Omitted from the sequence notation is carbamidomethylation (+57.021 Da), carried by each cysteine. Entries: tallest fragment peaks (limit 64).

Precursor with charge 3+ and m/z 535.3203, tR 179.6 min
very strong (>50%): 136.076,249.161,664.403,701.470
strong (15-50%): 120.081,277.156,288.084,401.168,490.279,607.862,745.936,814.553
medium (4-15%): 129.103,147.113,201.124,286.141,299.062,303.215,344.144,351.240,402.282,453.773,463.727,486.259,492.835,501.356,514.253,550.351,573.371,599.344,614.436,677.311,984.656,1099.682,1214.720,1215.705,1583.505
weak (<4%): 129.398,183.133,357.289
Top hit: IYIDDGLISLVVRK
Est. probability: 0.99
PTMs: none; Formula: C74H126N18O21; Calculated monoisotopic mass: 1602.9345 Da; Precursor error: +2.9 ppm
Matched peaks:
129.103 y1-H2O
136.076 imm Y
147.113 y1
201.124 IS internal
249.161 a2
277.156 b2
286.141 DGL internal
288.084 DDG internal
303.215 y2
344.144 IDD internal
351.240 y6 2+
401.168 IDDG internal
402.282 y3
492.835 y9 2+
501.356 y4
550.351 y10 2+
599.344 y11-NH3 2+
607.862 y11 2+
614.436 y5
664.403 y12 2+
677.311 b6
701.470 y6
745.936 y13 2+
814.553 y7
984.656 y9
1099.682 y10
1214.720 y11

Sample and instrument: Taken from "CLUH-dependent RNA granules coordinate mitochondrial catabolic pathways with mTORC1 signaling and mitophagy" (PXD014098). Sample: Mus musculus. The digestion used trypsin. Instrument: Q Exactive, HCD.